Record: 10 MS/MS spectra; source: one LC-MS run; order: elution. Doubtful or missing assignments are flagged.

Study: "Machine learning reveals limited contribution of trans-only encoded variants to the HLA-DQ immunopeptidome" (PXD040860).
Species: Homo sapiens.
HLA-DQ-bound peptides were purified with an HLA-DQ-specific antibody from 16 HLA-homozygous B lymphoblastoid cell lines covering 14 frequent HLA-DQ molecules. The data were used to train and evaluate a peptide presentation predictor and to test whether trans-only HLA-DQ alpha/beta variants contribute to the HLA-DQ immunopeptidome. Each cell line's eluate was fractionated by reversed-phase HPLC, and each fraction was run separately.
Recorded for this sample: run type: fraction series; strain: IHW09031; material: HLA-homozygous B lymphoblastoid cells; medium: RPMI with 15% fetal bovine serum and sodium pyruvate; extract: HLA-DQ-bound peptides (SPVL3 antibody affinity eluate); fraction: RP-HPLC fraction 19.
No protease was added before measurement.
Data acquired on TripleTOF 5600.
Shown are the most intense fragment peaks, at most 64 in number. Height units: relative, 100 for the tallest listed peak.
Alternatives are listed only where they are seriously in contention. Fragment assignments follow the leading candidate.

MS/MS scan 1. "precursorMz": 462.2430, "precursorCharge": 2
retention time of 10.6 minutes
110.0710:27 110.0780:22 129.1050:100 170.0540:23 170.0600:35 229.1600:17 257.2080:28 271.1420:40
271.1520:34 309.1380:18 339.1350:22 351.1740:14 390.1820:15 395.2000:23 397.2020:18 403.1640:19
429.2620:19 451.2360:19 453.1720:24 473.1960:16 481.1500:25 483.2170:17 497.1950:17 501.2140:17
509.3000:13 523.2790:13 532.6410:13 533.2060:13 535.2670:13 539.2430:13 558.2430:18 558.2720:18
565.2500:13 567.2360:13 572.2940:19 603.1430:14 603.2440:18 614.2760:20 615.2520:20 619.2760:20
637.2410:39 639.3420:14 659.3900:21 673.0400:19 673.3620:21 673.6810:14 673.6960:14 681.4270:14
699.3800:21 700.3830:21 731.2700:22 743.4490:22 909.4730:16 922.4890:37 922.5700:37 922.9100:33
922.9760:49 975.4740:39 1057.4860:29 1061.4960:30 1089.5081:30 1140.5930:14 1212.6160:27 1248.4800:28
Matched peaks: nothing assigned
Proposed sequence: none found

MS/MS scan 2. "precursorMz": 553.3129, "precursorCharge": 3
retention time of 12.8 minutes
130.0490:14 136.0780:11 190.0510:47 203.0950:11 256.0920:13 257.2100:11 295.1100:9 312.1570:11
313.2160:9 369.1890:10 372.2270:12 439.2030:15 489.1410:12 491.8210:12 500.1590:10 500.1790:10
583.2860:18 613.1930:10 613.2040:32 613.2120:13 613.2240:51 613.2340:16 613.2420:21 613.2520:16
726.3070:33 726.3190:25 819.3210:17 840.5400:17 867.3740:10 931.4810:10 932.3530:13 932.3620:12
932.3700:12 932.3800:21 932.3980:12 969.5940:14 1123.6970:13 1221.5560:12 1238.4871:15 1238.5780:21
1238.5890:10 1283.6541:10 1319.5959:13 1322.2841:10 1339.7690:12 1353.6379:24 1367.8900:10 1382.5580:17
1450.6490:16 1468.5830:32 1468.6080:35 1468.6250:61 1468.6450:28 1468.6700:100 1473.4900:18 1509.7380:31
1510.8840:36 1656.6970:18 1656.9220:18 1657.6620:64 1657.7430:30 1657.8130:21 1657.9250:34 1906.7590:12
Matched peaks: {"1510.8840": "b16", "1657.9250": "p", "840.5400": "b9", "130.0490": "y1-H2O", "1123.6970": "b12", "1339.7690": "b14", "372.2270": "b4"}
Proposed sequence: TAKAIAKGVGIISEGNE (confidence 65%)

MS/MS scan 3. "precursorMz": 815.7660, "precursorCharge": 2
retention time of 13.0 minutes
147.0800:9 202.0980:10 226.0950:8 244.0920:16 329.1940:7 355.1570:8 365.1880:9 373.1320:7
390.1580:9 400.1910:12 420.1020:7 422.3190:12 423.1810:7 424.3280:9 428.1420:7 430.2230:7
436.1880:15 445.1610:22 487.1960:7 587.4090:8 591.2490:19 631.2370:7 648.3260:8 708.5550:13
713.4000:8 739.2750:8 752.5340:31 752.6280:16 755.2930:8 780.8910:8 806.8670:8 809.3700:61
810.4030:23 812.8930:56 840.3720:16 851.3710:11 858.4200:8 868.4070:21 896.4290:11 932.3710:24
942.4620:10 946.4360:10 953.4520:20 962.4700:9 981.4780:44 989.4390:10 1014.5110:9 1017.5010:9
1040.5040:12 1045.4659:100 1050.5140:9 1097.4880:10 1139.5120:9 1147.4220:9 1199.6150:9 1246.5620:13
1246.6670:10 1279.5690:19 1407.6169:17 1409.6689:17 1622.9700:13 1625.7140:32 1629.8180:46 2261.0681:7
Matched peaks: nothing assigned
Proposed sequence: no reliable match

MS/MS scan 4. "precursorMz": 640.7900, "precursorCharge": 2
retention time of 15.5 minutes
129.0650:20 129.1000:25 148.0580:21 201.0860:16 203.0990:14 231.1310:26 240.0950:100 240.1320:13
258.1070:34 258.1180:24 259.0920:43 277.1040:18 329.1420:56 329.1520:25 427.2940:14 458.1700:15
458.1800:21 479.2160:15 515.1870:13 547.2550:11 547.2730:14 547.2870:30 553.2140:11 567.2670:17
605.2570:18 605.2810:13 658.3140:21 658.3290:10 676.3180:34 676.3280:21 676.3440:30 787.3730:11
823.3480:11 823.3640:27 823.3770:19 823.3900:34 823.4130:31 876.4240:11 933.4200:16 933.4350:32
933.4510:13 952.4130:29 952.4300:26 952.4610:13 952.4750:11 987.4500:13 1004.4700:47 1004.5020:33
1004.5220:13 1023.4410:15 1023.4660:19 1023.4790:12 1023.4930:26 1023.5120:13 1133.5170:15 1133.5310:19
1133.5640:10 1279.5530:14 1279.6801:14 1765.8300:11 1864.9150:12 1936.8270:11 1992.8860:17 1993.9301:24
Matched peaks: {"240.0950": "b2-H2O", "329.1420": "b3", "1004.4700": "b9", "259.0920": "y2-H2O", "258.1070": "b2", "676.3180": "y6", "933.4350": "b8", "952.4300": "y8", "148.0580": "y1", "658.3140": "y6-H2O", "458.1800": "b4", "823.3770": "y7", "1023.4660": "y9", "277.1040": "y2", "605.2570": "b5", "567.2670": "b10 2+", "201.0860": "AE internal", "1133.5170": "b10", "547.2730": "y5", "987.4500": "b9-NH3"}
Proposed sequence: [Acetyl]-SQAEFEKAAEE (confidence 99%)
Calculated monoisotopic mass: 1279.5568 Da; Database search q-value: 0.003; Taxon: Homo sapiens; Residues whose order the peaks leave open: S1-Q2, K7-A8

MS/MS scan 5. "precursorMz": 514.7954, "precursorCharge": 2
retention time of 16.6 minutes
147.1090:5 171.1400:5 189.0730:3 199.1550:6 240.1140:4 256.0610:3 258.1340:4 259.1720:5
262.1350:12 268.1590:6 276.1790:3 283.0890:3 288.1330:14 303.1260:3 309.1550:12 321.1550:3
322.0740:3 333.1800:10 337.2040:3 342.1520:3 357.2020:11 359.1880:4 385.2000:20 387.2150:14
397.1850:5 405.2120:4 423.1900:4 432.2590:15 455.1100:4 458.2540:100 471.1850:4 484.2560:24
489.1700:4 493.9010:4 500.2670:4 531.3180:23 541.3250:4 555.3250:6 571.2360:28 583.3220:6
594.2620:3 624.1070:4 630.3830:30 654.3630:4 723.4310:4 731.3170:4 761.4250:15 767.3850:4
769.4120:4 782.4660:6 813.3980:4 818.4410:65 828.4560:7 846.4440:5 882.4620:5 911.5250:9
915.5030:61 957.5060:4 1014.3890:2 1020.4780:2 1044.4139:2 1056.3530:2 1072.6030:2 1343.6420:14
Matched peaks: {"458.2540": "y9 2+", "818.4410": "y8", "915.5030": "y9", "630.3830": "y6", "484.2560": "PGMVV internal", "531.3180": "y5", "761.4250": "y7", "432.2590": "y4", "288.1330": "GMV internal", "262.1350": "y2", "333.1800": "y3", "583.3220": "PGMVVV internal", "268.1590": "b3", "147.1090": "y1", "882.4620": "b9", "189.0730": "GM internal"}
Proposed sequence: IPGMVVVADK (confidence 99%)
Calculated monoisotopic mass: 1027.5736 Da; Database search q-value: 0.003; Taxon: Homo sapiens; Residues whose order the peaks leave open: none

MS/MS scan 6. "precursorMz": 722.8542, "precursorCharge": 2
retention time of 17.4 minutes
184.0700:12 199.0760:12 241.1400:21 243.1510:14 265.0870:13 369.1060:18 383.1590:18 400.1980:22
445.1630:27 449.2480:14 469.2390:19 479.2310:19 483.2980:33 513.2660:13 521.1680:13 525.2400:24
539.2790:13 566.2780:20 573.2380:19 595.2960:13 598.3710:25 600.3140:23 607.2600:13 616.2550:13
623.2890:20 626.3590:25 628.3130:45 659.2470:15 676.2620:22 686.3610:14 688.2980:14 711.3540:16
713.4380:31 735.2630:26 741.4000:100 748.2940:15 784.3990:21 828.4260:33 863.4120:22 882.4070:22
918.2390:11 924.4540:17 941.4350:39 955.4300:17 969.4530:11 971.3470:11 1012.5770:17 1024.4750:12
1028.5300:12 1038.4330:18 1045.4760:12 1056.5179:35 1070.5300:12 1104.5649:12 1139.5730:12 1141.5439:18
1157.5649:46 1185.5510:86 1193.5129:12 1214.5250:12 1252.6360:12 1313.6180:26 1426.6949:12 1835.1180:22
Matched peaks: {"741.4000": "b6", "1185.5510": "b10", "1157.5649": "a10", "628.3130": "b5", "1056.5179": "b9", "828.4260": "b7", "1313.6180": "b11", "600.3140": "a5", "400.1980": "b3", "924.4540": "b8-H2O", "1028.5300": "a9"}
Proposed sequence: DQRDLISNNEQL (confidence 90%)
Calculated monoisotopic mass: 1443.6954 Da; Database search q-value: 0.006; Taxon: Homo sapiens; Residues whose order the peaks leave open: D1-R3, D4-L5

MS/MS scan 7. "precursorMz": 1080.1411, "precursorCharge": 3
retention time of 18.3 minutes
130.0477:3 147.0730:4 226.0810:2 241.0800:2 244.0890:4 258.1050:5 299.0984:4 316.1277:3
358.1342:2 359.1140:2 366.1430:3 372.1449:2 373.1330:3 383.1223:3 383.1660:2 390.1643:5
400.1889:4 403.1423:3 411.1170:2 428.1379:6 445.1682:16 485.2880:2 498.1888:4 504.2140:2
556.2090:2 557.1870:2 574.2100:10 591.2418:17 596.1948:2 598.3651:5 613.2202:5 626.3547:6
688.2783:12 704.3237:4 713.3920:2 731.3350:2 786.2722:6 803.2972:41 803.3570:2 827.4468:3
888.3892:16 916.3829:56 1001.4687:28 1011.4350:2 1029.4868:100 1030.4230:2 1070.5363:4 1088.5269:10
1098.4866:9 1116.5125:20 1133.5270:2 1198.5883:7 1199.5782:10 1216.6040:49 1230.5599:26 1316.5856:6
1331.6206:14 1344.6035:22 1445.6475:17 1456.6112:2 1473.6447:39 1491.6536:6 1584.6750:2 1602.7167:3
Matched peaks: nothing assigned
Proposed sequence: no confident match

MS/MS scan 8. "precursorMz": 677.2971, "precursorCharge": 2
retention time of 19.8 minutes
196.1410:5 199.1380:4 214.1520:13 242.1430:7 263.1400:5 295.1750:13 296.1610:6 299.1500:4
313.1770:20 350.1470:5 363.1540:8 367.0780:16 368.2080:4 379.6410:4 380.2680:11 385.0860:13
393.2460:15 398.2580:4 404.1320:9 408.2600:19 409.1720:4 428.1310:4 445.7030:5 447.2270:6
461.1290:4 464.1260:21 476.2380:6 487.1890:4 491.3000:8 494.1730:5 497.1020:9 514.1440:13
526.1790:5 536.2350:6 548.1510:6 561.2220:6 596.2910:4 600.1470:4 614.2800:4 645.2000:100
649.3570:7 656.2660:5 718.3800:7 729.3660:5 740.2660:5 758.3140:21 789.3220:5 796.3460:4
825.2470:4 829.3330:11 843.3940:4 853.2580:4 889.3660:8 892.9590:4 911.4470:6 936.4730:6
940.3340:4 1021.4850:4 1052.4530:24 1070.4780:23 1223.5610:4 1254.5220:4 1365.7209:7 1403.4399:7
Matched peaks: {"1052.4530": "b12-H2O", "1070.4780": "b12", "758.3140": "y8", "614.2800": "y6", "596.2910": "b7"}
Proposed sequence: GEPSAGPGSWGSAGH (confidence 50%); or VYEDGQPSGSLDS (confidence 5%)
Different peptides fit this precursor.

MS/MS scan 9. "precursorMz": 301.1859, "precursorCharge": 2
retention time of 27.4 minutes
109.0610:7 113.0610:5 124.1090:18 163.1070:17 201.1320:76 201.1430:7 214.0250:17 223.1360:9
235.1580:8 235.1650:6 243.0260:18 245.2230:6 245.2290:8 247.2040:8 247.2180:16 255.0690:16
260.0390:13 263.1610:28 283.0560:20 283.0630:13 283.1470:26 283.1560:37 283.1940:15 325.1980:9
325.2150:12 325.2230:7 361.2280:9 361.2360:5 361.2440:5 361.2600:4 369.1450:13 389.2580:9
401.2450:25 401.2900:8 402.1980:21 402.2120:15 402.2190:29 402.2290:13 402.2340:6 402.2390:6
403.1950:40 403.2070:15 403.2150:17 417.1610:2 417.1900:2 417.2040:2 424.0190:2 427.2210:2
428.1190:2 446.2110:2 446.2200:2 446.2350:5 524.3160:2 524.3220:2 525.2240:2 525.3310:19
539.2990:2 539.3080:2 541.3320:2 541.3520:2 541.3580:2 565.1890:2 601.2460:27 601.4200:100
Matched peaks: nothing assigned
Proposed sequence: no peptide assigned

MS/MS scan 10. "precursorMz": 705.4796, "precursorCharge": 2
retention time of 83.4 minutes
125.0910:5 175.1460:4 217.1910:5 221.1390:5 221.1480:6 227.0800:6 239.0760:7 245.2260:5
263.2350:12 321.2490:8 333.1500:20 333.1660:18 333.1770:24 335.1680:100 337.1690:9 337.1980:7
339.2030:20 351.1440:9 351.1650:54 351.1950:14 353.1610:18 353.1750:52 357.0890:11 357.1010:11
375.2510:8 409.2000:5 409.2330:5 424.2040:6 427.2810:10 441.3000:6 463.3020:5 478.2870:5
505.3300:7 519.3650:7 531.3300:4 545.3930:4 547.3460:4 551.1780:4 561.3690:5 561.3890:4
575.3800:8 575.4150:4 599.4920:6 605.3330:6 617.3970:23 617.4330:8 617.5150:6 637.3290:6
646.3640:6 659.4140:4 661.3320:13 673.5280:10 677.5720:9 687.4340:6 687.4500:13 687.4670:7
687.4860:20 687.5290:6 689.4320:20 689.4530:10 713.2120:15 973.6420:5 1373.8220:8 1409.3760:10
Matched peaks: nothing assigned
Proposed sequence: unassigned